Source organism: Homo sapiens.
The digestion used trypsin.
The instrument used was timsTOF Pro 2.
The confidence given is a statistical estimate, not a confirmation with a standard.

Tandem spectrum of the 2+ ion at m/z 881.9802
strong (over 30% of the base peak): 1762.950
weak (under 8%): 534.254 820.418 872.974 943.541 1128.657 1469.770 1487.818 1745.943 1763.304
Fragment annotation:
precursor 1762.950
y8 943.541
y10 1128.657
precursor-H2O++ 872.974
y13-NH3 1469.770
b4 534.254
b7 820.418
Hits:
* YLQETGKPLDETLKK (about even)
Neutral mass: 1761.946 Da